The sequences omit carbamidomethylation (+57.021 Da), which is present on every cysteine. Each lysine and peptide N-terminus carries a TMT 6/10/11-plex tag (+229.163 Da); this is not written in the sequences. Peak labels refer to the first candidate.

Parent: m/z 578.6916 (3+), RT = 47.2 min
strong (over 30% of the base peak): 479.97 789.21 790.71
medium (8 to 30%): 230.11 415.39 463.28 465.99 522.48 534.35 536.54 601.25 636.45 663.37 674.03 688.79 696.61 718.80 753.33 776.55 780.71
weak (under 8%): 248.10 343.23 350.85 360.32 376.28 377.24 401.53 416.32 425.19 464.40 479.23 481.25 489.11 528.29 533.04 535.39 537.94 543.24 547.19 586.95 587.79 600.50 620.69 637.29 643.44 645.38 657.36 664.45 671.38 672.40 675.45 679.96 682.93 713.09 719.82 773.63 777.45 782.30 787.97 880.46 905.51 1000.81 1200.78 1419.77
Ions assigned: 343.23 -> b(1); 350.85 -> b(2)++; 376.28 -> y(1); 377.24 -> y(1) 13C; 415.39 -> b(3)++; 463.28 -> y(2); 464.40 -> y(2) 13C; 479.97 -> b(4)++; 534.35 -> y(3); 535.39 -> y(3) 13C; 536.54 -> b(5)++; 601.25 -> b(6)++; 636.45 -> b(7)++; 645.38 -> y(4)-H2O; 663.37 -> y(4); 664.45 -> y(4) 13C; 679.96 -> b(8)++; 696.61 -> y(8)++; 776.55 -> y(5); 777.45 -> y(5) 13C; 905.51 -> y(6); 1200.78 -> b(6)
First choice: LKEELEASK (99%)
Calculated monoisotopic mass: 1733.0543 Da; Error: -0.8 ppm; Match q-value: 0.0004; From protein: Thioredoxin domain-containing protein (PECAL_2P14170, A0A8J2WH89); Position in protein: 733-741; Taxon: Pelagomonas calceolata; Measured neutral mass: 1733.053 Da; Residues whose order the peaks leave open: none

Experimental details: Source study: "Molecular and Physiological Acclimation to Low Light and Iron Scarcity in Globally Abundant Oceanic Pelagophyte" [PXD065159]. The sample derives from Pelagomonas calceolata. For digestion, trypsin was used. Instrument: LTQ Orbitrap Velos (fragmentation by CID). Expect fragment mass errors of up to 0.5 m/z.